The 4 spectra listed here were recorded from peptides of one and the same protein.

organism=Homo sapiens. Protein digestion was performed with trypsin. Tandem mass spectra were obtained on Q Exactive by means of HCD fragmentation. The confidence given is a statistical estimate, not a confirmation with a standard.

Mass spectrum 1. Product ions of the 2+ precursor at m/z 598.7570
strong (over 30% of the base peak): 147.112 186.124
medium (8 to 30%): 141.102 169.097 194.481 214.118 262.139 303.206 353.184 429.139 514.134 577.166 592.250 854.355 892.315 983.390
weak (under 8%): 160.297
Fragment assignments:
mz,ion
147.112,y1
186.124,a2
214.118,b2
262.139,y2
592.250,y5
854.355,y7
983.390,y8
Hits: {"NVEFDDSQDK": "99%"}

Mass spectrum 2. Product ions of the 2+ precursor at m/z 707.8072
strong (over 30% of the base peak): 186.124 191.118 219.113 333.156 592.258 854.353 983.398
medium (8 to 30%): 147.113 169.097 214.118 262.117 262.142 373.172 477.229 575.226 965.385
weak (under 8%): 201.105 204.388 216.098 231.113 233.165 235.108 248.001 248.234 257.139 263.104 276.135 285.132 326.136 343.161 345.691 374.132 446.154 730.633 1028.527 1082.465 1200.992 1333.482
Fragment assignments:
mz,ion
147.113,y1
186.124,int(NV-28)
191.118,a2
201.105,b2-18
214.118,int(NV)
216.098,int(SQ)
219.113,b2
235.108,int(FD-28)
262.117,int(FN)
262.142,y2
263.104,int(FD)
333.156,b3
343.161,int(NVE)
373.172,y3-17
446.154,int(DDSQ)
477.229,y4
575.226,y5-17
592.258,y5
854.353,y7
965.385,y8-18
983.398,y8
1082.465,y9
Hits: {"AFNVEFDDSQDK": "99%"}

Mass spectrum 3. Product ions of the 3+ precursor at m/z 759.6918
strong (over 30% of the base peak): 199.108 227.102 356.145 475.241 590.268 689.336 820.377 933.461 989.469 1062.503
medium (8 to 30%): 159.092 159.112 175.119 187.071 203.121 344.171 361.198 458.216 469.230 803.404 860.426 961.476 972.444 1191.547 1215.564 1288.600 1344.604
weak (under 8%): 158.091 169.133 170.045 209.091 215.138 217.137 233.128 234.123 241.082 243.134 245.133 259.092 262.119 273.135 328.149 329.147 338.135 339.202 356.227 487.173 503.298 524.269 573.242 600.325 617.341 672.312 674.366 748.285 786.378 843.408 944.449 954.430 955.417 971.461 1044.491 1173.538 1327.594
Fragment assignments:
mz,ion
158.091,y1-17
159.092,immonium W
175.119,y1
187.071,int(GE)
199.108,int(EP-28)
209.091,int(EP-18)
215.138,int(EL-28)
217.137,int(LM-28)
227.102,int(EP)
234.123,int(NF-28)
241.082,int(EE-18)
243.134,int(EL)
245.133,int(LM)
259.092,int(EE)
262.119,int(NF)
329.147,int(VDN)
338.135,int(EPE-18)
339.202,b3-17
344.171,y2-17
356.145,int(EPE)
356.227,b3
361.198,y2
458.216,y3-17
469.230,int(PEEL)
475.241,y3
503.298,b4
573.242,y4-17
590.268,y4
617.341,b5
672.312,y5-17
674.366,b6
689.336,y5
786.378,b7-17
803.404,b7
820.377,y6
860.426,b8
933.461,y7
961.476,a9
971.461,b9-18
972.444,b9-17
989.469,b9
1044.491,y8-18
1062.503,y8
1173.538,y9-18
1191.547,y9
1215.564,b11
1288.600,y10
1344.604,b12
Hits: {"KLNFNGEGEPEELMVDNWR": "99%"}

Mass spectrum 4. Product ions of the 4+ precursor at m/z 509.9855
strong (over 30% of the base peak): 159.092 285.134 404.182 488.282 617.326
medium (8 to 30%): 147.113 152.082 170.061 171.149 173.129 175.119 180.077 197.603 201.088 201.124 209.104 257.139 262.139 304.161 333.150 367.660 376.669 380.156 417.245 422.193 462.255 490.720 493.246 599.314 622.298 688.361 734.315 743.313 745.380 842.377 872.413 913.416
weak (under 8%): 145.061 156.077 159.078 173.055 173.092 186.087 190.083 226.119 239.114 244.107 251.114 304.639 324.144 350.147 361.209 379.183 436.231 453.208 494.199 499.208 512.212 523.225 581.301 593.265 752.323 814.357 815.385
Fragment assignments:
mz,ion
145.061,int(GS)
147.113,y1
159.092,immonium W
173.055,int(DG)
173.129,int(SL-28)
186.087,int(GQ)
201.124,int(SL)
239.114,int(HT)
244.107,int(WG)
257.139,a2
262.139,y2
285.134,b2
304.639,b4^2+
324.144,b5-18^2+
333.150,b5^2+
361.209,y3
367.660,b6-18^2+
376.669,b6^2+
404.182,b3-18
422.193,b3
453.208,int(HTVD)
462.255,y4
490.720,b8^2+
581.301,y5-18
599.314,y5
734.315,b6-18
752.323,b6
815.385,y7
872.413,y8
Hits: {"HFHWGSLDGQGSEHTVDK": "99%"}

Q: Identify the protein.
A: Carbonic anhydrase 2 (CA2, P00918).

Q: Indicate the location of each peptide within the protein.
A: AFNVEFDDSQDK (65-76), NVEFDDSQDK (67-76), HFHWGSLDGQGSEHTVDK (94-111), KLNFNGEGEPEELMVDNWR (227-245).

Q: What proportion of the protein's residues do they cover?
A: 49 of 260 residues covered (19%).